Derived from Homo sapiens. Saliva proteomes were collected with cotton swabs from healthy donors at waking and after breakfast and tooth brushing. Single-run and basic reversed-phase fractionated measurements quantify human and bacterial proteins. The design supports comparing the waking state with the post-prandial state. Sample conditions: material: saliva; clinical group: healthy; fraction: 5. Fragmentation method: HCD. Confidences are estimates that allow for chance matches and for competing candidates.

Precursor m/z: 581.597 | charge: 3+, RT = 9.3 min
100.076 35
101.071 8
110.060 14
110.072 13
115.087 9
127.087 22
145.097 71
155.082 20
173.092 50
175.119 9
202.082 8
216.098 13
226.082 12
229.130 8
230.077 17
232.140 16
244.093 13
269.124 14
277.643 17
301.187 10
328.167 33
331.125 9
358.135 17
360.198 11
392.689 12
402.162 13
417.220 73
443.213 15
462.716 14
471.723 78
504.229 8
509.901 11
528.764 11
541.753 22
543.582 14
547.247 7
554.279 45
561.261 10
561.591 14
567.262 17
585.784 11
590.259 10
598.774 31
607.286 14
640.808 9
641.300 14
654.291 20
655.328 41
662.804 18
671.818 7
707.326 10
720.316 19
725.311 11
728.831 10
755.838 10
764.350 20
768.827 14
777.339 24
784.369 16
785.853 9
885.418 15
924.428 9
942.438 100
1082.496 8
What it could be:
1) ATNDQNR(cit)GTETHGQGR (95%)
Modifications: citrullination on R7
Formula: C66H107N27O29
Share of listed intensity explained: 73%
Species: Homo sapiens
Precursor neutral mass: 1741.769 Da
Annotation: y9 (942.44), y9 2+ (471.72), y4 (417.22), a2 (145.10), b2 (173.09), y5 (554.28), y6 (655.33), y6 2+ (328.17), y11-NH3 2+ (598.77), y14-NH3 2+ (777.34), y10-NH3 2+ (541.75), b2-H2O (155.08), y13-NH3 2+ (720.32), y12-NH3 2+ (662.80), y5 2+ (277.64), internal ND (230.08), internal NDQ (358.14), y7 (784.37), y2 (232.14), y8 (885.42), y8 2+ (443.21), y9-H2O 2+ (462.72), y11 2+ (607.29), b3-H2O (269.12), imm H (110.07), internal TN (216.10), b4 (402.16), internal DQ (244.09), y7 2+ (392.69), y3 (360.20), y13 2+ (728.83), y1 (175.12), y9-H2O (924.43), y14 2+ (785.85), internal TND (331.13), y10-NH3 (1082.50), imm Q (101.07), internal ND-CO (202.08)